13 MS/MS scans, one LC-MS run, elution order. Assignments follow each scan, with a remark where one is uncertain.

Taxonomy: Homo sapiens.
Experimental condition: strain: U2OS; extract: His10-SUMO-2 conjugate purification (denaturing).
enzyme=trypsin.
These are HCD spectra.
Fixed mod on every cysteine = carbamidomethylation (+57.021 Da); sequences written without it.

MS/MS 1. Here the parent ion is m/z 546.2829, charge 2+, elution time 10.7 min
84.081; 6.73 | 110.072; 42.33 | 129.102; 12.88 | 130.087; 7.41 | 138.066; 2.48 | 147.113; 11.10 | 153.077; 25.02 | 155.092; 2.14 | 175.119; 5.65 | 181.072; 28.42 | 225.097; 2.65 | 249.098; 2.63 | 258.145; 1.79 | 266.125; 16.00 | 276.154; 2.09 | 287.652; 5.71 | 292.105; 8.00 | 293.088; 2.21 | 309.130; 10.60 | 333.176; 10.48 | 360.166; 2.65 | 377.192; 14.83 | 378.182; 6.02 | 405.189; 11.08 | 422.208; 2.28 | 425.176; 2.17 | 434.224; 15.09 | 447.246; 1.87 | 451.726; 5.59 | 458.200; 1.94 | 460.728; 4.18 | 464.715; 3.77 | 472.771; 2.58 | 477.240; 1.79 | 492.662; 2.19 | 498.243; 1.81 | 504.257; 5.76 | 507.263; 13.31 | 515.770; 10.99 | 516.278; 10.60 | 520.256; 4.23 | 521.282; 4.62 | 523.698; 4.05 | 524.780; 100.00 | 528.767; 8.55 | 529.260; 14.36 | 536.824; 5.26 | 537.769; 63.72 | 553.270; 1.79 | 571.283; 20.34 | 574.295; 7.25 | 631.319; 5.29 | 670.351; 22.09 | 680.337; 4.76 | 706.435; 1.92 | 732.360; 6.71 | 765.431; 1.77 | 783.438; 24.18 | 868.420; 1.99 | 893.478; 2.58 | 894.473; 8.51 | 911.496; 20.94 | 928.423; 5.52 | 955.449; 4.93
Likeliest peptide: (carb)-HQLVHTGEK
Probability correct: 98%
Monoisotopic mass: 1090.5520 Da
Explained intensity: 57%
Peak identities:
147.113 → y1
276.154 → y2
333.176 → y3
434.224 → y4
571.283 → y5
670.351 → y6
783.438 → y7
911.496 → y8
181.072 → b1
309.130 → b2
521.282 → b4
129.102 → y1-H2O
130.087 → y1-NH3
258.145 → y2-H2O
553.270 → y5-H2O
765.431 → y7-H2O
893.478 → y8-H2O
894.473 → y8-NH3
447.246 → y8-H2O 2+
292.105 → b2-NH3
405.189 → b3-NH3
504.257 → b4-NH3
928.423 → b8-NH3
464.715 → b8-NH3 2+
153.077 → a1
537.769 → parent-NH3 2+
425.176 → int. HTGE
84.081 → imm(K-NH3)
110.072 → imm(H)

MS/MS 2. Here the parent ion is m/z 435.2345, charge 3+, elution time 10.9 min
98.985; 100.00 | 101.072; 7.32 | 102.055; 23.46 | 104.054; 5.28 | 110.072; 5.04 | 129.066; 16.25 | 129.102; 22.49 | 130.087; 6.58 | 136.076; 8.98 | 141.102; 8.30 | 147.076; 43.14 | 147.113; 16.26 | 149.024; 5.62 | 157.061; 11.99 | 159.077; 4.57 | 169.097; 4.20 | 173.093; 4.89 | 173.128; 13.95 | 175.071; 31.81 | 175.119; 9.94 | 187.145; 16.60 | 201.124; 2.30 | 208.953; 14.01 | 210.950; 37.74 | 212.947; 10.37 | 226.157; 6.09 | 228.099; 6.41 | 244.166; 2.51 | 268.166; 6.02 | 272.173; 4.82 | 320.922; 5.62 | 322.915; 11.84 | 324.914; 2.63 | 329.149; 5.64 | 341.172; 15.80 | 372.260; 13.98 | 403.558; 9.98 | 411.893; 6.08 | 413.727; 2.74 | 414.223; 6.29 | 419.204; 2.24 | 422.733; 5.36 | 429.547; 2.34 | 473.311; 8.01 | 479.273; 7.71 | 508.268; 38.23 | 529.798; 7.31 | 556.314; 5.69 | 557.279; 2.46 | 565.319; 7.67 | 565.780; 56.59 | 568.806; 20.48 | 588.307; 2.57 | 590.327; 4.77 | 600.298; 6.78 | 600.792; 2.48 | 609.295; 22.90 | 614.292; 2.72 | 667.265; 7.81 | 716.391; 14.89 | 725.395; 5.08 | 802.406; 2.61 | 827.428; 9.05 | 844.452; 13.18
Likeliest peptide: SSATIQNETPKK
Probability correct: 99%
Monoisotopic mass: 1302.6779 Da
Explained intensity: 35%
Protein: Protein FAM76B (FAM76B, Q5HYJ3)
Peak identities:
147.113 → y1
372.260 → y3
473.311 → y4
716.391 → y6
844.452 → y7
422.733 → y7 2+
479.273 → y8 2+
529.798 → y9 2+
565.319 → y10 2+
175.071 → b2
588.307 → b6
129.102 → y1-H2O
130.087 → y1-NH3
827.428 → y7-NH3
413.727 → y7-H2O 2+
414.223 → y7-NH3 2+
556.314 → y10-H2O 2+
157.061 → b2-H2O
228.099 → b3-H2O
329.149 → b4-H2O
147.076 → a2
101.072 → imm(Q)
102.055 → imm(E)

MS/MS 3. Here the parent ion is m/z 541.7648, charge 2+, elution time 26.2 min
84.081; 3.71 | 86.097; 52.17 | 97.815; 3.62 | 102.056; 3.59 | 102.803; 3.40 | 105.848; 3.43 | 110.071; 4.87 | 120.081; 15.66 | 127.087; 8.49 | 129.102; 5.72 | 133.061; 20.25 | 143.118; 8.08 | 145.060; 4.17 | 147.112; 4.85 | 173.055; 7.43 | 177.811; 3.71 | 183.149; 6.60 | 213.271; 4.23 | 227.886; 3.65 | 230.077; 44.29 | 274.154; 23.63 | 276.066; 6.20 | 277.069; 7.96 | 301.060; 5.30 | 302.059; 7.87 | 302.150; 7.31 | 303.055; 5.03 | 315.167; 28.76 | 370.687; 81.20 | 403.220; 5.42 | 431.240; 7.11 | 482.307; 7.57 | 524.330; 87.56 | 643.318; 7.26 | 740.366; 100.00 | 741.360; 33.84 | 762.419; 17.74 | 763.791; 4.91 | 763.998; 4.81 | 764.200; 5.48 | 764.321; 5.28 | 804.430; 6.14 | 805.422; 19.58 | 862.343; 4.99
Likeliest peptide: (carb)-WIPTEHEK
Probability correct: 50%
Also possible: another sequence or form (50%)
Peak identities:
147.112 → y1
740.366 → y6
370.687 → y6 2+
129.102 → y1-H2O
84.081 → imm(K-NH3)
86.097 → imm(L/I)
102.056 → imm(E)
110.071 → imm(H)

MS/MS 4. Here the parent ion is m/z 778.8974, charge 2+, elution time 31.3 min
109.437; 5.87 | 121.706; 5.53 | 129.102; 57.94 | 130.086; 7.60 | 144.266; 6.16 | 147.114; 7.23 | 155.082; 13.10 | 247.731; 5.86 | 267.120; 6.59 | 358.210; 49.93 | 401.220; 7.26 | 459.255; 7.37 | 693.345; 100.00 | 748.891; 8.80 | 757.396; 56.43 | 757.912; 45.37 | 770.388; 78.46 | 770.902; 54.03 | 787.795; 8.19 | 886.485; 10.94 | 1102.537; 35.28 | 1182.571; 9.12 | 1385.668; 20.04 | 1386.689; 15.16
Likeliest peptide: (carb)-KPSVSEEVQATPNK
Probability correct: 90%
Monoisotopic mass: 1555.7842 Da
Explained intensity: 60%
Protein: G patch domain-containing protein 8 (GPATCH8, Q9UKJ3)
Peak identities:
147.114 → y1
358.210 → y3
459.255 → y4
1102.537 → y10
1385.668 → y13
693.345 → y13 2+
129.102 → y1-H2O
130.086 → y1-NH3
1182.571 → b11-NH3
770.388 → parent-NH3 2+

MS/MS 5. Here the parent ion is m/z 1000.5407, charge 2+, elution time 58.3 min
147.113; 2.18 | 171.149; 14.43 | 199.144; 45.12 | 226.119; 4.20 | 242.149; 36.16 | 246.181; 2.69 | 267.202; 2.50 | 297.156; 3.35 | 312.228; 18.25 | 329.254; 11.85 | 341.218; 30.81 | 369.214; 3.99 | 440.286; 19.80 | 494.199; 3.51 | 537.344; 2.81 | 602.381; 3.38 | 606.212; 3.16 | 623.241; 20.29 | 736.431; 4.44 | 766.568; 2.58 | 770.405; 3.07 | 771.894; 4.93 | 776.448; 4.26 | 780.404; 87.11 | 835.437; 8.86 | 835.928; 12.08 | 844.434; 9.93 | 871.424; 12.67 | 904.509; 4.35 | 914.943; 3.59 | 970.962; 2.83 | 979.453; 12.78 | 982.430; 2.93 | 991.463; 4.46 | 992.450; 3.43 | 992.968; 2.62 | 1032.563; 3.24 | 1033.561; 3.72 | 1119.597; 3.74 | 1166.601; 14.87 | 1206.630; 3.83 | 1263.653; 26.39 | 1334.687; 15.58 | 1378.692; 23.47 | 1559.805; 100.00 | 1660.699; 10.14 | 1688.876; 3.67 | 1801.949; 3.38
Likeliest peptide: VVLQPQAGSSQGASSGLSVVK via the M+1 peak
Probability correct: 90%
Monoisotopic mass: 1998.0746 Da
Explained intensity: 72%
Protein: Chromodomain-helicase-DNA-binding protein 8 (CHD8, Q9HCK8)
Peak identities:
147.113 → y1
246.181 → y2
602.381 → y6
776.448 → y8
904.509 → y10
1032.563 → y11
1119.597 → y12
1206.630 → y13
1263.653 → y14
1334.687 → y15
1559.805 → y17
780.404 → y17 2+
844.434 → y18 2+
199.144 → b2
312.228 → b3
440.286 → b4
537.344 → b5
736.431 → b7
771.894 → y17-NH3 2+
171.149 → a2
226.119 → int. QP
242.149 → int. LQ
297.156 → int. PQA
341.218 → int. VLQ
1033.561 → y11 iso1

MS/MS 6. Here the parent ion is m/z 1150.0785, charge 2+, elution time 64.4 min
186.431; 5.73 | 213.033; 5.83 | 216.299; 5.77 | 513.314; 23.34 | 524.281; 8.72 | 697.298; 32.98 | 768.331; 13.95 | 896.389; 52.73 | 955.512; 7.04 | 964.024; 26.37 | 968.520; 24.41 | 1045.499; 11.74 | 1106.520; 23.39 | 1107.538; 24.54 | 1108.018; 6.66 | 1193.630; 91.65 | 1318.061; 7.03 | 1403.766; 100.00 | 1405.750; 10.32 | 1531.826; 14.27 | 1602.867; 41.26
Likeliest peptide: DPCPQVAQPIPQPQTEPQLR
Probability correct: 90%
Monoisotopic mass: 2298.1427 Da
Explained intensity: 86%
Protein: Autism susceptibility gene 2 protein (AUTS2, Q8WXX7)
Peak identities:
513.314 → y4
968.520 → y8
1193.630 → y10
1403.766 → y12
1531.826 → y13
1602.867 → y14
964.024 → y17 2+
697.298 → b6
768.331 → b7
896.389 → b8
1106.520 → b10
955.512 → y17-NH3 2+
524.281 → int. PQVAQ

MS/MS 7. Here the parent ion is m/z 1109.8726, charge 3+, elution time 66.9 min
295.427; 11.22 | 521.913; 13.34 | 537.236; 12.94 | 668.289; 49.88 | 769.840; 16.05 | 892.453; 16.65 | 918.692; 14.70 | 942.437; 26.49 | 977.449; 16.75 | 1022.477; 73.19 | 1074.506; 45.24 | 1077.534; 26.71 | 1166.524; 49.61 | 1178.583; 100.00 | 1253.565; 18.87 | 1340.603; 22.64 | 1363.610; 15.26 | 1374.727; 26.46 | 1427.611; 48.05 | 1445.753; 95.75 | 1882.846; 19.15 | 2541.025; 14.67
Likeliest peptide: KLSTTGSSDSITPVAPTSAVSSSGSPASVMTNM(ox)R
Probability correct: 85%
Also possible: KLSTTGSSDSITPVAPTSAVSSSGSPASVM(ox)TNMR (5%)
Monoisotopic mass: 3326.5970 Da
Explained intensity: 79%
Protein: TSC22 domain family protein 1 (TSC22D1, Q15714)
Peak identities (top candidate):
537.236 → y4
668.289 → y5
1022.477 → y9
1166.524 → y11
1253.565 → y12
1340.603 → y13
1427.611 → y14
1882.846 → y19
977.449 → y20 2+
1077.534 → b11
1178.583 → b12
1374.727 → b14
1445.753 → b15
892.453 → b19-H2O 2+

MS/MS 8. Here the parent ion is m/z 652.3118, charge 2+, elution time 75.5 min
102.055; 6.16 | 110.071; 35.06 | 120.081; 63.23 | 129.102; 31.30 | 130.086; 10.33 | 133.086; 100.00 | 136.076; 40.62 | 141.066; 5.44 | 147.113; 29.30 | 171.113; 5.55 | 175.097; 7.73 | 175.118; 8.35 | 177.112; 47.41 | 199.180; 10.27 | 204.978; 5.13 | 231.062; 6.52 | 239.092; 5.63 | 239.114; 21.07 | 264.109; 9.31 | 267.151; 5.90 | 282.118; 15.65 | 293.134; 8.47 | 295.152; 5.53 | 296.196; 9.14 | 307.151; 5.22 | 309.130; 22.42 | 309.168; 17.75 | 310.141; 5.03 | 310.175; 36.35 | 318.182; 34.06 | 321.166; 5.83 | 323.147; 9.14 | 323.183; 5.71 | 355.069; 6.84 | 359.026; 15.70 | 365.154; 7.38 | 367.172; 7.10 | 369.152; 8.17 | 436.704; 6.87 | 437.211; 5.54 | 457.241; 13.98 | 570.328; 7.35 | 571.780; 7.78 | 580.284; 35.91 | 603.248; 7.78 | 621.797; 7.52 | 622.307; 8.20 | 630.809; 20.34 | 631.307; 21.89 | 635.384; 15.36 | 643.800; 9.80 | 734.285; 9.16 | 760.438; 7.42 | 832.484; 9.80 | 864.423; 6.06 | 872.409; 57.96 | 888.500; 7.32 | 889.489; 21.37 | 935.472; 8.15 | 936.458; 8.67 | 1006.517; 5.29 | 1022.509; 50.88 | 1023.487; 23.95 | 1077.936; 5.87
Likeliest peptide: (carb)-THSAYMLFYK
Probability correct: 99%
Monoisotopic mass: 1302.6067 Da
Explained intensity: 41%
Protein: Ubiquitin carboxyl-terminal hydrolase 34 (USP34, Q70CQ2)
Peak identities:
147.113 → y1
310.175 → y2
457.241 → y3
570.328 → y4
864.423 → y6
935.472 → y7
1022.509 → y8
580.284 → y9 2+
282.118 → b2
369.152 → b3
603.248 → b5
734.285 → b6
129.102 → y1-H2O
130.086 → y1-NH3
571.780 → y9-NH3 2+
264.109 → b2-H2O
643.800 → parent-NH3 2+
110.071 → imm(H)
120.081 → imm(F)
136.076 → imm(Y)

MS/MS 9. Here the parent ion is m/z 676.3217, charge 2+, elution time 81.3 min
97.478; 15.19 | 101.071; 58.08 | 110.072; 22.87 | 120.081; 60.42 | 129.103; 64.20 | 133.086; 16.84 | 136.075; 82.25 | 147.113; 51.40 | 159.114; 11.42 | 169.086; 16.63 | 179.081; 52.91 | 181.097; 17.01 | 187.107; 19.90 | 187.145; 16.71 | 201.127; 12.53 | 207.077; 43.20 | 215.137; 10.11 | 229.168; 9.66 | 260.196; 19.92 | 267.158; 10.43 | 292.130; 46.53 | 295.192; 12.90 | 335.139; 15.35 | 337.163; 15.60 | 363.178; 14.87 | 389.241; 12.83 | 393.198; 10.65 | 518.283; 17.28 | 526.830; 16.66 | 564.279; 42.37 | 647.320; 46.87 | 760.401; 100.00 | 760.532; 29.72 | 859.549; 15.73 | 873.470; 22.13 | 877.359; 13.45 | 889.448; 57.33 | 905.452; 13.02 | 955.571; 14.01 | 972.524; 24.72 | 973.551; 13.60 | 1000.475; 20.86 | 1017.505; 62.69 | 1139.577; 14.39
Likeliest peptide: (carb)-YQQELEEEIK
Probability correct: 99%
Monoisotopic mass: 1350.6303 Da
Explained intensity: 59%
Protein: Atlastin-3 (ATL3, Q6DD88)
Peak identities:
147.113 → y1
260.196 → y2
389.241 → y3
518.283 → y4
647.320 → y5
760.401 → y6
889.448 → y7
1017.505 → y8
207.077 → b1
335.139 → b2
129.103 → y1-H2O
1000.475 → y8-NH3
564.279 → y9-H2O 2+
179.081 → a1
101.071 → imm(Q)
136.075 → imm(Y)

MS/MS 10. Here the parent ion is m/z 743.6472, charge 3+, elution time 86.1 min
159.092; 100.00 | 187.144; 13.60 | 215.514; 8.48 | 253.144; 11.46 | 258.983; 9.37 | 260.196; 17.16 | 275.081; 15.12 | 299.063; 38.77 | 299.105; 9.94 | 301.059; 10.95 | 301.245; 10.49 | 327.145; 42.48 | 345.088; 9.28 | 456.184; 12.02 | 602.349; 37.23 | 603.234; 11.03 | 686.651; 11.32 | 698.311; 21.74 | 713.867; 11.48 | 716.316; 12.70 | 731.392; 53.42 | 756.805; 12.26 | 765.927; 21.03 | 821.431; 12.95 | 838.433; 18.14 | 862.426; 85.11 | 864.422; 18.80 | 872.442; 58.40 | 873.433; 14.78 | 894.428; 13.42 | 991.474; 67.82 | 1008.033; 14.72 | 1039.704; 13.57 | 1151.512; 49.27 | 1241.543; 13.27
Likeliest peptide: GTWEELCNSCEMENEVLK via the M+1 peak
Probability correct: 90%
Monoisotopic mass: 2226.9232 Da
Explained intensity: 61%
Protein: Fatty acid CoA ligase Acsl3 (ACSL3, O95573)
Peak identities:
260.196 → y2
602.349 → y5
731.392 → y6
862.426 → y7
991.474 → y8
1151.512 → y9
756.805 → y12 2+
603.234 → b5
716.316 → b6
327.145 → b3-H2O
456.184 → b4-H2O
698.311 → b6-H2O
275.081 → int. CN
159.092 → imm(W)

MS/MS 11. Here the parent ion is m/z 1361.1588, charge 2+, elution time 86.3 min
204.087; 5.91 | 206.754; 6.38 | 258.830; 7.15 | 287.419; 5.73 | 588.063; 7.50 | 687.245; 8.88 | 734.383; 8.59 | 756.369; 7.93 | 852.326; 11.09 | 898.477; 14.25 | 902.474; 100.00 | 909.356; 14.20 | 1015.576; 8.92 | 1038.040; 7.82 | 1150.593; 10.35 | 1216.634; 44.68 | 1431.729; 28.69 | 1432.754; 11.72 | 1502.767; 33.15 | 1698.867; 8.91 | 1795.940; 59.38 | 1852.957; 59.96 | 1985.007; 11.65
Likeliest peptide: FNNSQFMGPPVASQGGSLPASMQLQK
Probability correct: 90%
Monoisotopic mass: 2720.3051 Da
Explained intensity: 81%
Protein: Cbp/p300-interacting transactivator 2 (CITED2, Q99967)
Peak identities:
734.383 → y6
902.474 → y8
1015.576 → y9
1216.634 → y12
1431.729 → y14
1502.767 → y15
1698.867 → y17
1795.940 → y18
898.477 → y18 2+
1852.957 → y19
852.326 → b7-NH3
909.356 → b8-NH3

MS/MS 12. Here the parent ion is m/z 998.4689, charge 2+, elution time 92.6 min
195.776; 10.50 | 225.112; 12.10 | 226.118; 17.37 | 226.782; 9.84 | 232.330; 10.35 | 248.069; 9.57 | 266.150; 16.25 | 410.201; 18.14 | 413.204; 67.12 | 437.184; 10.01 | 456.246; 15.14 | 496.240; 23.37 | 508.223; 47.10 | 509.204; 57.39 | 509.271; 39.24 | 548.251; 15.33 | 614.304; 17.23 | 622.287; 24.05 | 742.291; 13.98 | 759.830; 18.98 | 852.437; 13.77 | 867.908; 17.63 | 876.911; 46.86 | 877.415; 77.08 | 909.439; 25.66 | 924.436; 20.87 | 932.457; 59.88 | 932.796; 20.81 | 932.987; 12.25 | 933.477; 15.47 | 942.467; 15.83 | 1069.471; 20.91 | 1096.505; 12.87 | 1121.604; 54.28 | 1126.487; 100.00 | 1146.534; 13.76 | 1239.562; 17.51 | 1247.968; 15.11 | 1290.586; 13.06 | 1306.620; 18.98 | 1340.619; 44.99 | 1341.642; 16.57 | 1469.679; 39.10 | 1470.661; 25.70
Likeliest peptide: (carb)-SLPSVETLGCTSVICSDK
Probability correct: 99%
Monoisotopic mass: 1994.9289 Da
Explained intensity: 56%
Peak identities:
509.204 → y4
622.287 → y5
909.439 → y8
1069.471 → y9
1126.487 → y10
1239.562 → y11
1340.619 → y12
1469.679 → y13
876.911 → y16 2+
867.908 → y16-H2O 2+
924.436 → y17-H2O 2+
226.118 → b2-H2O
410.201 → b4-H2O
509.271 → b5-H2O
852.437 → b8-H2O
248.069 → int. CS
413.204 → int. PSVE
877.415 → y16 2+ iso1

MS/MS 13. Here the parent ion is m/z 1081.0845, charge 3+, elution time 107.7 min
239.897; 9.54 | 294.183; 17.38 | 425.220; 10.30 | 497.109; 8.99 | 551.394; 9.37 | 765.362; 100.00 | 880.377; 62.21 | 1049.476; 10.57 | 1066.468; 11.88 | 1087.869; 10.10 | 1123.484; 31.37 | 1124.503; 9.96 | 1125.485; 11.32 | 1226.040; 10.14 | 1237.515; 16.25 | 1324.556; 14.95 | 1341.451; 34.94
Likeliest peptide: WEGGDSNSDDYDLESDMSNGWDPNEMFK via the M+1 peak
Probability correct: 90%
Monoisotopic mass: 3239.2244 Da
Explained intensity: 79%
Protein: Ataxin-2-like protein (ATXN2L, Q8WWM7)
Peak identities:
294.183 → y2
425.220 → y3
765.362 → y6
880.377 → y7
1066.468 → y8
1123.484 → y9
1237.515 → y10
1324.556 → y11
1341.451 → b12